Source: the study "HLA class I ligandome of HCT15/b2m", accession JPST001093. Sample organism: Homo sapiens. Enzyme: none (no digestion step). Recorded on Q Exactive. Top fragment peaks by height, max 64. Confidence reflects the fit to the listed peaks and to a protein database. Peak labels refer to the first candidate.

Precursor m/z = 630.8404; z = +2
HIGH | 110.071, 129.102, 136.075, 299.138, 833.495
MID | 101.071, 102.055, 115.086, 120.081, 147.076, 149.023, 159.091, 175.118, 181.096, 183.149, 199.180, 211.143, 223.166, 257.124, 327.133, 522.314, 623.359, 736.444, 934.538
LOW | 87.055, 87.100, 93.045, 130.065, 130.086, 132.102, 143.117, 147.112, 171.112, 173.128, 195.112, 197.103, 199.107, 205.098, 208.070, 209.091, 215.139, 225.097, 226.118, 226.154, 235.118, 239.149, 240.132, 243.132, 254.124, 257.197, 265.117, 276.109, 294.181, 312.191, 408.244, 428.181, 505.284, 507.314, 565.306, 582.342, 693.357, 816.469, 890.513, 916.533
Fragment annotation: y1 at 175.118 | y4 at 522.314 | y5 at 623.359 | y6 at 736.444 | y7 at 833.495 | y8 at 934.538 | b2 at 327.133 | b3 at 428.181 | y4-17 at 505.284 | y7-17 at 816.469 | y7-18(2+) at 408.244 | y8-18 at 916.533 | a2 at 299.138 | int. TP-28 at 171.112 | int. TP-18 at 181.096 | int. PI-28 at 183.149 | int. TP at 199.107 | int. PI at 211.143 | int. IT at 215.139 | int. PH at 235.118 | int. YT at 265.117 | int. TPI-18 at 294.181 | int. TPI at 312.191 | imm H at 110.071 | imm Y at 136.075
Call: YYTPITPHLR
Conf.: 0.99
Share of listed intensity explained: 56%